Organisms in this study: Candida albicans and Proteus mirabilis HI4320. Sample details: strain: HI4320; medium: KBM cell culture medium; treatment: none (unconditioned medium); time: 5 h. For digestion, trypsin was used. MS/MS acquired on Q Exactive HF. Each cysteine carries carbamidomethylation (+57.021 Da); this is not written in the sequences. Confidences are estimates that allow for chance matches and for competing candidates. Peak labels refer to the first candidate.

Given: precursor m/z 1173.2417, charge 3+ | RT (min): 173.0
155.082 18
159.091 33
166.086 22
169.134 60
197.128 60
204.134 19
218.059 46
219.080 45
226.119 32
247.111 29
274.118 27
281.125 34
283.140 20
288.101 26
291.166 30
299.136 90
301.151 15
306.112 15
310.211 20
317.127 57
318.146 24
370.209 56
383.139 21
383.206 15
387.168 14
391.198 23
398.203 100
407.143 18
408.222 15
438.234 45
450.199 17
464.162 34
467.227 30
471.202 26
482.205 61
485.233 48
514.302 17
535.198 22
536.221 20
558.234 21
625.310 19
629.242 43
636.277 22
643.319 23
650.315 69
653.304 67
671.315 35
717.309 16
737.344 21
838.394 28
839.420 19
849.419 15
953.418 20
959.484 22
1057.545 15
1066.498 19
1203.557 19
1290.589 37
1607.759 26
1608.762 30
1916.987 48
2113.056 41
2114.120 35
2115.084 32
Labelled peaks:
159.091  imm W
204.134  y2
218.059  b2
281.125  int(PSN-H2O)
283.140  int(SNV-H2O)
288.101  int(M(+15.99)AS-H2O)
291.166  y3
299.136  int(PSN)
301.151  int(SNV)
306.112  int(M(+15.99)AS)
310.211  int(PVI)
317.127  b3
318.146  int(VM(+15.99)A)
383.206  int(WPV)
398.203  int(PSNV)
407.143  int(CVM(+15.99))
438.234  y4
464.162  b4
467.227  int(HLDT)
471.202  b5-CH4SO
485.233  int(PSNVS)
514.302  int(PVIGF)
535.198  b5
558.234  b6-CH4SO
650.315  y6
671.315  b7-CH4SO
717.309  b7-H2O
737.344  y7
838.394  y8
953.418  y9
1066.498  y10
1203.557  y11
1290.589  y12
1607.759  y15
1608.762  y15 M+1
1916.987  y18
2113.056  y20
Likeliest peptide: GCVM(+15.99)ASLPSNVSWPVPVIGFISHLDTSPDFSGK (0.99)
Modified residues: oxidation on M4 | Chemical formula: C158H241N39O48S2 | Mass error: -0.7 ppm | Bonds covered: 17 of 32 | Residues whose order the peaks leave open: G1-C2, S6-W13, P14-V15, P16-I18, G19-I21, P28-D29, G32-K33